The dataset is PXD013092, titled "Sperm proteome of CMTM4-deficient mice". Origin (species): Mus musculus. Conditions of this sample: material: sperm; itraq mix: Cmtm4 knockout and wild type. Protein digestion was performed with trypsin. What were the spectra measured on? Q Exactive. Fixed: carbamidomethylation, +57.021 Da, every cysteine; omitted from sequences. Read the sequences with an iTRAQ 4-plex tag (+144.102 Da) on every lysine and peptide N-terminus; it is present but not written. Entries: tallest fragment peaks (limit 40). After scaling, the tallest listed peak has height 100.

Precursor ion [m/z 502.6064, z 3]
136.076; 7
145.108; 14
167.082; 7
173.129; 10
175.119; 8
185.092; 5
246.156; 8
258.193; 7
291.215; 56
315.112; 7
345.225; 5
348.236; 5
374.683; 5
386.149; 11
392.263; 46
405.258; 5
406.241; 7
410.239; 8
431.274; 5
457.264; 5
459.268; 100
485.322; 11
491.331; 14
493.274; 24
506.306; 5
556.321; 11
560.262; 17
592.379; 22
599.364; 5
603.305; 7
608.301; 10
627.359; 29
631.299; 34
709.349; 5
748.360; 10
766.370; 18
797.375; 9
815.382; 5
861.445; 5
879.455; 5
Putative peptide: SLNPAIGTDSDK, 0.99
Monoisotopic mass: 1504.7977 Da | Precursor error: -0.2 ppm | Intensity explained: 55% | From protein: L-lactate dehydrogenase C chain (Ldhc, P00342) | Location: 213-224 | Protein's organism: Mus musculus | Neutral mass: 1504.797 Da | Stretches of unproven order: S1-L2
Peak assignments: 291.215: y1 | 406.241: y2 | 493.274: y3 | 608.301: y4 | 709.349: y5 | 766.370: y6 | 879.455: y7 | 345.225: b2 | 459.268: b3 | 556.321: b4 | 627.359: b5 | 748.360: y6-H2O | 374.683: y6-H2O++ | 861.445: y7-H2O | 431.274: a3 | 599.364: a5 | 145.108: cleaved tag